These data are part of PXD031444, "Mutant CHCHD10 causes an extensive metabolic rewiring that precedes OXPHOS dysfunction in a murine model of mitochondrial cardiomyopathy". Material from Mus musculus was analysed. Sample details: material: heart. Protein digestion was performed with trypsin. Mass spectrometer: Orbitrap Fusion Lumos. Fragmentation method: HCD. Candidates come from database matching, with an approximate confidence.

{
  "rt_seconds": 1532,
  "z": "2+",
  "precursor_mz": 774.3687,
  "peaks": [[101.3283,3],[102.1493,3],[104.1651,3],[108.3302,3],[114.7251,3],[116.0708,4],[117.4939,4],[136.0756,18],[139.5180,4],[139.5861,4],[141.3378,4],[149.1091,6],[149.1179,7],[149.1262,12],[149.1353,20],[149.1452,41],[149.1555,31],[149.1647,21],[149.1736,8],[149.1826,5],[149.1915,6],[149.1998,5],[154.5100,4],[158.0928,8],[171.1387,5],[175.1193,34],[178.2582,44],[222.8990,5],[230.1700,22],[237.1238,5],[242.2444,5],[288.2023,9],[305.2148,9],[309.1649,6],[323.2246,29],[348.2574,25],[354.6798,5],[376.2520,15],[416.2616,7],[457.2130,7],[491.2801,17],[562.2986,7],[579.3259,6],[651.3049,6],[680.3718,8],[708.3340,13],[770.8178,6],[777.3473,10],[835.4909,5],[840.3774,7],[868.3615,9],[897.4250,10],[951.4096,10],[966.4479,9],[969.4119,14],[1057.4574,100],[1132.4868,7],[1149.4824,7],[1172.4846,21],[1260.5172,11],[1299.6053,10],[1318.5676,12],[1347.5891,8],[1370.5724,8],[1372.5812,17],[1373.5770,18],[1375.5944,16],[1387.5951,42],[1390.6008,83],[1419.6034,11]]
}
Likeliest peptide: [+304.2071]-ADC[+57.0215]GC[+57.0215]TYQLR (0.99)
Precursor mass error: +2.3 ppm
Explained intensity: 36%
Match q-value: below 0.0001
From protein: F-box only protein 6 (Fbxo6, Q9QZN4)
Taxon: Mus musculus
Fragment annotation:
| m/z | ion |
|---|---|
| 175.1193 | y1 |
| 288.2023 | y2 |
| 416.2616 | y3 |
| 579.3259 | y4 |
| 680.3718 | y5 |
| 897.4250 | y7 |
| 1057.4574 | y8 |
| 1172.4846 | y9 |
| 376.2520 | b1 |
| 491.2801 | b2 |
| 651.3049 | b3 |
| 708.3340 | b4 |
| 868.3615 | b5 |
| 969.4119 | b6 |
| 158.0928 | y1-17 |
| 562.2986 | y4-17 |
| 951.4096 | b6-18 |
| 348.2574 | a1 |
| 136.0756 | Imm-Y |
| 305.2148 | intact tag |